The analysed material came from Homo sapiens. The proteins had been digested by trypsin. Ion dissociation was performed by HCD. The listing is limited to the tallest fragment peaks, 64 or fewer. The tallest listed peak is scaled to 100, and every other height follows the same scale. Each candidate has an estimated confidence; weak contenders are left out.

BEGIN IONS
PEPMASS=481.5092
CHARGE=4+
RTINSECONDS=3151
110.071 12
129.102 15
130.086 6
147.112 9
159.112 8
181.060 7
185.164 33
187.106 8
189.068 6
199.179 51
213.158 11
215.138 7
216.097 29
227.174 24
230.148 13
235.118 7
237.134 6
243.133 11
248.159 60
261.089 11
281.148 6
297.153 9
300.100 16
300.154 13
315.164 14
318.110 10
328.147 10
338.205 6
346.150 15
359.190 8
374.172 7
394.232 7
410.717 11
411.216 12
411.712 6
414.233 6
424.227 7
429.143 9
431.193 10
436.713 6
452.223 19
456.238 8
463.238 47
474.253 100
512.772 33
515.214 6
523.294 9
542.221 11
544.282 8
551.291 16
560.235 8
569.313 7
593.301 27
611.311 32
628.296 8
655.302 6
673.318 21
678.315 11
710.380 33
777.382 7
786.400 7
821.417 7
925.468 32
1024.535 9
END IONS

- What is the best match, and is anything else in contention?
  LLEGMELIVSQVHPETK, firm

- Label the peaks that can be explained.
  - 110.071: immonium H
- 129.102: y1-H2O
- 130.086: y1-NH3
- 147.112: y1
- 159.112: internal-VS-CO
- 185.164: internal-IV-CO
- 187.106: internal-VS
- 189.068: internal-GM
- 199.179: a2
- 213.158: internal-IV
- 215.138: internal-LE-CO
- 216.097: internal-SQ
- 227.174: b2
- 230.148: y2-H2O
- 235.118: internal-HP
- 237.134: internal-VH
- 243.133: internal-LE
- 248.159: y2
- 261.089: internal-ME
- 297.153: y5-H2O²⁺
- 300.100: internal-EGM-H2O
- 300.154: internal-LEG
- 315.164: internal-VSQ
- 318.110: internal-EGM
- 328.147: internal-PET
- 338.205: b3-H2O
- 359.190: y3-H2O
- 374.172: internal-MEL
- 410.717: y7-H2O²⁺
- 414.233: internal-VSQV
- 431.193: internal-LEGM
- 452.223: internal-SQVH
- 456.238: y4-H2O
- 463.238: y8²⁺
- 474.253: y4
- 512.772: y9²⁺
- 544.282: b5
- 569.313: y10²⁺
- 593.301: y5-H2O
- 611.311: y5
- 655.302: b6-H2O
- 673.318: b6
- 710.380: y6
- 786.400: b7
- 821.417: y7-NH3
- 925.468: y8
- 1024.535: y9

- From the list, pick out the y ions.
  y1, y2, y4, y5, y6, y8, y9 and y10.

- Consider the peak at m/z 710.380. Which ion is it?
  m/z 710.380 corresponds to y6, i.e. the last 6 residues (VHPETK), charge 1+.